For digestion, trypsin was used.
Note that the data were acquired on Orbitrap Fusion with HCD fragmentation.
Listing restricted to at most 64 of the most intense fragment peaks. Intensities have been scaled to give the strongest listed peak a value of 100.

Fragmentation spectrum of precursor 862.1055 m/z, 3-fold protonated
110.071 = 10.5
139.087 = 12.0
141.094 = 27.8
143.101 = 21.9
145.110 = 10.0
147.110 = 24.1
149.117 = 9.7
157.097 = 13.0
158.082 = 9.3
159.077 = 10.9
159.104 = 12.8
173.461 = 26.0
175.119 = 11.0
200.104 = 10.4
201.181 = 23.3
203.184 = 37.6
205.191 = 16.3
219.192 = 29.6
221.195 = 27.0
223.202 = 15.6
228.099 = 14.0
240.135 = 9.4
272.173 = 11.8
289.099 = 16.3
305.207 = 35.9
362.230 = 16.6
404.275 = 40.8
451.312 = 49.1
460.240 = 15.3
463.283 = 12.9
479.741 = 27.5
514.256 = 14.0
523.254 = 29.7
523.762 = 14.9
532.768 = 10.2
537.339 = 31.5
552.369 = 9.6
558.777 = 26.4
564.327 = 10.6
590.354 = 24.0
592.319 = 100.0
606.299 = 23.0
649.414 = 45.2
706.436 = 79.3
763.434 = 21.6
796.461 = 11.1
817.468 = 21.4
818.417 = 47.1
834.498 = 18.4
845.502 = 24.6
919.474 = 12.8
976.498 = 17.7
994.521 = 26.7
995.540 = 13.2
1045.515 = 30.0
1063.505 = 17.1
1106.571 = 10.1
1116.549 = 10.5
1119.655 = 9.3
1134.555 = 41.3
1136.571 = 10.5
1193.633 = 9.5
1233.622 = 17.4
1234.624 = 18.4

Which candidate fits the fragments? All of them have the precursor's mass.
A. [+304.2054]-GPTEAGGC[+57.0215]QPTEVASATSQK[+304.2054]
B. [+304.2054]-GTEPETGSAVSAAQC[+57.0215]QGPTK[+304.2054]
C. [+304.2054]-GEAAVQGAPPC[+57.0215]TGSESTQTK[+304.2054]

Chosen: B ([+304.2054]-GTEPETGSAVSAAQC[+57.0215]QGPTK[+304.2054]). Matches among the b and y ions: 3 for A, 16 for B and 4 for C.

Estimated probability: 99%
Explained peaks:
m/z 159.077: int. TG
m/z 200.104: int. AQ
m/z 362.230: b1
m/z 451.312: y1
m/z 463.283: b2
m/z 552.369: y2
m/z 564.327: a3
m/z 592.319: b3
m/z 649.414: y3
m/z 706.436: y4
m/z 817.468: y5-NH3
m/z 818.417: b5
m/z 834.498: y5
m/z 919.474: b6
m/z 976.498: b7
m/z 994.521: y6
m/z 1045.515: b8-H2O
m/z 1063.505: b8
m/z 1116.549: b9-H2O
m/z 1134.555: b9
m/z 1193.633: y8
m/z 1233.622: b10
m/z 1234.624: b10 iso1